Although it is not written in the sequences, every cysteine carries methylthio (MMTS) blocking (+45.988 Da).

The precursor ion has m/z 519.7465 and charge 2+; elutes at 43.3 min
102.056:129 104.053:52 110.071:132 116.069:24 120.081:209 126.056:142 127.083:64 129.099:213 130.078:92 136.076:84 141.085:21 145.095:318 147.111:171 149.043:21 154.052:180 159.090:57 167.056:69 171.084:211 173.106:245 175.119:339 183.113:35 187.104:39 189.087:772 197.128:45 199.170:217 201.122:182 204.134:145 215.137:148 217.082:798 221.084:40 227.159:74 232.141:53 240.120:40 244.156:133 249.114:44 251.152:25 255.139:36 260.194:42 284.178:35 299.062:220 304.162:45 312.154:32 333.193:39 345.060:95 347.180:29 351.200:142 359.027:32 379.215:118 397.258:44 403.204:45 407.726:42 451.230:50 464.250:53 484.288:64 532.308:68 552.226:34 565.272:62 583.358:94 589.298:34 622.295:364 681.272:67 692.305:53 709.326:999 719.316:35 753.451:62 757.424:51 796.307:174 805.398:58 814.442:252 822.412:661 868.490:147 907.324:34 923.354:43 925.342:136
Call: SELSGNFER - very high
Modified residues: none
Calculated monoisotopic mass: 1037.4778 Da
Assigned peaks: 709.326 is y6, 217.082 is b2, 189.087 is a2, 822.412 is y7, 622.295 is y5, 175.119 is y1, 120.081 is immonium F, 201.122 is int LS, 102.056 is immonium E, 565.272 is y4, 692.305 is y6-NH3, 451.230 is y3, 304.162 is y2, 183.113 is int LS-H2O, 312.154 is b3-H2O

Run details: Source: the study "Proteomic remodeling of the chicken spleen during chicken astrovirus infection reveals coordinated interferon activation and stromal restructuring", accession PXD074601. Taxonomy: Gallus gallus. Sample conditions: strain: specific-pathogen-free White Leghorn; material: spleen; time: 4 days post-infection. Proteins were cut into peptides with trypsin. Analysis was carried out on Q Exactive.